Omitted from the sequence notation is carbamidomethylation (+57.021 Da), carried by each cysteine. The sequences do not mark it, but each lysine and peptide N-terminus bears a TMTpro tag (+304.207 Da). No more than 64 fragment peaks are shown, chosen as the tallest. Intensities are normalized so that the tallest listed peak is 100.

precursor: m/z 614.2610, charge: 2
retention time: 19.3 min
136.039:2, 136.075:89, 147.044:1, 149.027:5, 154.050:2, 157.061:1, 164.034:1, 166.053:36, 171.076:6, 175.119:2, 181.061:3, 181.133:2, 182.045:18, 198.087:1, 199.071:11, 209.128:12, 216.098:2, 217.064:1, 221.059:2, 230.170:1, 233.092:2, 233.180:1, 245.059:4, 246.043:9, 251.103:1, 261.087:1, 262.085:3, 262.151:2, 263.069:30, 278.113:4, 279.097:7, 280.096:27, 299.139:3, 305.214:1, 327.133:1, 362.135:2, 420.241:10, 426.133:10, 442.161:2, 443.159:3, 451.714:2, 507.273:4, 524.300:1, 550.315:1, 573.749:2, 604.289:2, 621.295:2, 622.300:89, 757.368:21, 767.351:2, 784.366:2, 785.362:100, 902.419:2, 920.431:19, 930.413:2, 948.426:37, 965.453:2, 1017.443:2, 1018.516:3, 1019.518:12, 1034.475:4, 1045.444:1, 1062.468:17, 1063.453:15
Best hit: DSDYYNM[+15.9949] (prob. 99%)
Theoretical neutral mass: 1226.5086 Da
Precursor mass error: -0.9 ppm
Matched intensity: 79%
Backbone bonds with an ion: 6 of 6
Organism: Mus musculus
Neutral mass: 1226.507 Da
Termini: one end was not made by the enzyme
Residues whose order the peaks leave open: none
Fragment ions:
136.039:2 "unknown", 136.075:89 "immonium Y", 147.044:1 "unknown", 149.027:5 "unknown", 154.050:2 "unknown", 157.061:1 "unknown", 164.034:1 "unknown", 166.053:36 "y1", 171.076:6 "unknown", 175.119:2 "unknown", 181.061:3 "unknown", 181.133:2 "unknown", 182.045:18 "unknown", 198.087:1 "unknown", 199.071:11 "unknown", 209.128:12 "unknown", 216.098:2 "y2-CH4SO", 217.064:1 "unknown", 221.059:2 "unknown", 230.170:1 "unknown", 233.092:2 "unknown", 233.180:1 "unknown", 245.059:4 "unknown", 246.043:9 "unknown", 251.103:1 "int DY-CO", 261.087:1 "unknown", 262.085:3 "y2-H2O", 262.151:2 "unknown", 263.069:30 "y2-NH3", 278.113:4 "int YN", 279.097:7 "int DY", 280.096:27 "y2", 299.139:3 "int YY-CO", 305.214:1 "whole tag", 327.133:1 "int YY", 362.135:2 "unknown", 420.241:10 "b1", 426.133:10 "y3-NH3", 442.161:2 "int DYY", 443.159:3 "y3", 451.714:2 "unknown", 507.273:4 "b2", 524.300:1 "unknown", 550.315:1 "unknown", 573.749:2 "unknown", 604.289:2 "b3-H2O", 621.295:2 "unknown", 622.300:89 "b3", 757.368:21 "a4", 767.351:2 "b4-H2O", 784.366:2 "unknown", 785.362:100 "b4", 902.419:2 "unknown", 920.431:19 "a5", 930.413:2 "b5-H2O", 948.426:37 "b5", 965.453:2 "unknown", 1017.443:2 "unknown", 1018.516:3 "unknown", 1019.518:12 "unknown", 1034.475:4 "a6", 1045.444:1 "b6-NH3", 1062.468:17 "b6", 1063.453:15 "unknown"

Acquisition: The sample was obtained from Mus musculus. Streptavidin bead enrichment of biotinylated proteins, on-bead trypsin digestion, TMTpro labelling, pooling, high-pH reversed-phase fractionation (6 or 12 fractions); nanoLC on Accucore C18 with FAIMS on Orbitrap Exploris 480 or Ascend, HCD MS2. Sample conditions: extract: streptavidin-enriched biotinylated proteins; fraction: fraction 1. Digestion enzyme: trypsin. Fragmentation type: HCD.